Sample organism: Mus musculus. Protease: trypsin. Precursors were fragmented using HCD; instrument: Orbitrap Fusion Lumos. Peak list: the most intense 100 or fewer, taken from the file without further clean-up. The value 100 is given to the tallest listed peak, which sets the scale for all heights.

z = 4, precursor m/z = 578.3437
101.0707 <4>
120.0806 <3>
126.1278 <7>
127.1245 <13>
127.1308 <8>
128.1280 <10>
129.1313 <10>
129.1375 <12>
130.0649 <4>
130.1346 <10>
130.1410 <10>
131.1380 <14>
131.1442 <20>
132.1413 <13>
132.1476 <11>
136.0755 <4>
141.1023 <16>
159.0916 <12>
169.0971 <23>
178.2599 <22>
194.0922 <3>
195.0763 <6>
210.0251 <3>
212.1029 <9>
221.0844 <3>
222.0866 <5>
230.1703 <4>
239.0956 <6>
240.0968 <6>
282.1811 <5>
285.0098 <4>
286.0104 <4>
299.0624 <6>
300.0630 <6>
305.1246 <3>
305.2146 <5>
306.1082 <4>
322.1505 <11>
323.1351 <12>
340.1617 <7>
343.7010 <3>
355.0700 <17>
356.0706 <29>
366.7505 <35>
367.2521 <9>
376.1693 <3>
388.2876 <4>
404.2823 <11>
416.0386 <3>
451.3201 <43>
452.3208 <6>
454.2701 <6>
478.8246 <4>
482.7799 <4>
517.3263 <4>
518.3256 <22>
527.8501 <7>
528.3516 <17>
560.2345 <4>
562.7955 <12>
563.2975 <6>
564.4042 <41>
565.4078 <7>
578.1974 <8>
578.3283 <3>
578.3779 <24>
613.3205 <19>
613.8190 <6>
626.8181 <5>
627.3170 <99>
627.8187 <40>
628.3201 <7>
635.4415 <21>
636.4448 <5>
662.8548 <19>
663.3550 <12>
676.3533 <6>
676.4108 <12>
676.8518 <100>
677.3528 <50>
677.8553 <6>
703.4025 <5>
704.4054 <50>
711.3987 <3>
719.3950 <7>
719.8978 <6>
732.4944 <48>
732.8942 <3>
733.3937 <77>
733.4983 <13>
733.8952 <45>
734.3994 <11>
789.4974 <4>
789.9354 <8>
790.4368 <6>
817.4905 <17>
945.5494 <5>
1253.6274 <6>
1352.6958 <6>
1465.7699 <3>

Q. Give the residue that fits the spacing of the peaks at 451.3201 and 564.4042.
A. The gap equals 113.0841 and corresponds to leucine or isoleucine (L/I), which has a residue mass of 113.0841.

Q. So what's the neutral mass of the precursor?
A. 2309.346 Da, where the mass equals 4 times (m/z − 1.00728).

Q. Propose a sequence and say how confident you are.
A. [+304.2071]-RFGLEGC[+57.0215]EVLIPALK[+304.2071] (prob. 99%)

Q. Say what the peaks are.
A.
120.08 imm. F
126.13 tag reporter
127.12 tag reporter
127.13 tag reporter
128.13 tag reporter
129.13 tag reporter
129.14 tag reporter
130.13 tag reporter
130.14 tag reporter
131.14 tag reporter
131.14 tag reporter
132.14 tag reporter
132.15 tag reporter
141.10 internal-PA-CO
169.10 internal-PA
282.18 internal-IPA
305.21 cleaved tag
366.75 y4 2+
367.25 y4 2+ 13C
451.32 y1
452.32 y1 13C
454.27 b5 2+
482.78 b6 2+
562.80 b7 2+
563.30 b7 2+ 13C
564.40 y2
565.41 y2 13C
627.32 b8 2+
627.82 b8 2+ 13C
628.32 b8 2+ 13C2
635.44 y3
636.44 y3 13C
676.85 b9 2+
677.35 b9 2+ 13C
677.86 b9 2+ 13C2
732.49 y4
733.39 b10 2+
733.50 y4 13C
733.90 b10 2+ 13C
734.40 b10 2+ 13C2
789.94 b11 2+
790.44 b11 2+ 13C
1253.63 b8
1352.70 b9
1465.77 b10

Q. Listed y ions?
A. y1, y2, y3 and y4.

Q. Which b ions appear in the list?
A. b5, b6, b7, b8, b9, b10 and b11.

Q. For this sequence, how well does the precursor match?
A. Calculated m/z: 578.3429; error: +1.3 ppm.